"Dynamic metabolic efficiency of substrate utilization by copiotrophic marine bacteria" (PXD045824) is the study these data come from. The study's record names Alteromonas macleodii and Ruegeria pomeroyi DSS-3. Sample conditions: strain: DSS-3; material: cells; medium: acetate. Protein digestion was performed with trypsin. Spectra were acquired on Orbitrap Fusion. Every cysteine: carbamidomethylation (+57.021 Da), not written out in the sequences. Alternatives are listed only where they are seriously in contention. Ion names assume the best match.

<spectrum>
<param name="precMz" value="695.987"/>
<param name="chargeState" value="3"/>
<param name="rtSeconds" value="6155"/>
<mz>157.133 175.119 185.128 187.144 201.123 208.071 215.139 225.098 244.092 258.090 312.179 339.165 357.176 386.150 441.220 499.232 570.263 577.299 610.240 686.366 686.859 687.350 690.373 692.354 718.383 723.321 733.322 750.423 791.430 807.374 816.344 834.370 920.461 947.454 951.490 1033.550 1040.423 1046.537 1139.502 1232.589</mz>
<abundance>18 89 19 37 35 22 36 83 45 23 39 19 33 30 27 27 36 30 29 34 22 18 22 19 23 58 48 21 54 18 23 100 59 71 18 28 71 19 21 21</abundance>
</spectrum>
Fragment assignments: {"175.119": "y1 +R", "312.179": "y2 +H", "441.220": "y3 +E", "570.263": "y4 +E", "733.322": "y5 +Y", "834.370": "y6 +T", "947.454": "y7 +L", "1046.537": "y8 +V", "1232.589": "y10 +AD", "225.098": "b2 +SH", "610.240": "b5 +PCQ", "723.321": "b6 +I", "1040.423": "b9 +MAD", "1139.502": "b10 +V", "187.144": "LT-CO internal", "215.139": "LT internal", "258.090": "PC internal", "386.150": "PCQ internal", "499.232": "PCQI internal"}
Proposed sequence: SHPCQIMADVLTYEEHR
Probability: 0.99
Modified residues: only the fixed ones; Molecular formula: C88H136N26O29S2; Theoretical neutral mass: 2084.9408 Da; Matched intensity: 60%; Bonds covered: 12 of 16; Source protein: Ornithine carbamoyltransferase (argF, Q5LUT9); Position in protein: 133-149; Protein's organism: Ruegeria pomeroyi; Measured neutral mass: 2084.939 Da